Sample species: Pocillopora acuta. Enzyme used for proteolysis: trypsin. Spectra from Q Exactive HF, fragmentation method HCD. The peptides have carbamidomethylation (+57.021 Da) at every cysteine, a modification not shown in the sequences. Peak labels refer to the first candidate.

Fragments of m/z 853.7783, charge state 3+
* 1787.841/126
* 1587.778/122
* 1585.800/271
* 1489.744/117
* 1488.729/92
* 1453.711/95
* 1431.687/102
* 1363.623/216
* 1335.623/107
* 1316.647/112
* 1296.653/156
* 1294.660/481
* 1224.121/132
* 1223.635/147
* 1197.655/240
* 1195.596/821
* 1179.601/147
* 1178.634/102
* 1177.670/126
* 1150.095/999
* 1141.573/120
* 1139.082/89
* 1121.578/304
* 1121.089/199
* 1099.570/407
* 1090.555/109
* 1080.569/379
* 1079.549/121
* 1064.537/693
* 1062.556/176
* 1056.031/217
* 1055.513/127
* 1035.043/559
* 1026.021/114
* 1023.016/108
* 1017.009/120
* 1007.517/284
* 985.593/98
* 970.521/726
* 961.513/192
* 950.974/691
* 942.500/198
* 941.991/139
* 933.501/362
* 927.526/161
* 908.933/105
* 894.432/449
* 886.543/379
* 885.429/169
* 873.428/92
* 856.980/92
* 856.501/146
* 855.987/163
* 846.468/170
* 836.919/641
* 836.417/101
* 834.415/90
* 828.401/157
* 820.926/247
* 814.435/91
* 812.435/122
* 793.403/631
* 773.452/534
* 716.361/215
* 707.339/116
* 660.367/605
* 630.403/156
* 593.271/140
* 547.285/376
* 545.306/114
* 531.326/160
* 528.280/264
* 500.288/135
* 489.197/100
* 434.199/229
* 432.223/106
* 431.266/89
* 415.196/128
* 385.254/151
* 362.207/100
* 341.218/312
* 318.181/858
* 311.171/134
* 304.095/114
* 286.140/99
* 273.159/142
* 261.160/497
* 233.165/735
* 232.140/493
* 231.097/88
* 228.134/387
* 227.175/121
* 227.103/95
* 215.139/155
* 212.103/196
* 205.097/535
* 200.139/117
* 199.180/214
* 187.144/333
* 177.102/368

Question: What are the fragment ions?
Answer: 232.14: y2+, 233.17: a2+, 261.16: b2+, 311.17: int(PNV), 362.21: b3+, 434.20: y4+, 547.29: y5+, 660.37: y6+, 773.45: y7+, 828.40: b15-H2O++, 855.99: y15++, 885.43: b16-NH3++, 886.54: y8+, 933.50: y17-NH3++, 961.51: y18-H2O++, 970.52: y18++, 1035.04: y19++, 1090.56: y20-H2O++, 1099.57: y20++, 1141.57: y21-NH3++, 1150.10: y21++, 1363.62: b12+

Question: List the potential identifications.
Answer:
* LFTEEGGDRPNFPNVLILLSDGR | secure
Another precursor seems to contribute: GFLINLIDSPGHVDFSSEVTAALR, charge 3, m/z 853.44; its peaks: 205.10: b2+, 318.18: b3+, 431.27: b4+, 531.33: y5+, 545.31: b5+, 846.47: y8+, 1080.57: y10+, 1195.60: y11+, 1294.66: y12+, 1585.80: y15+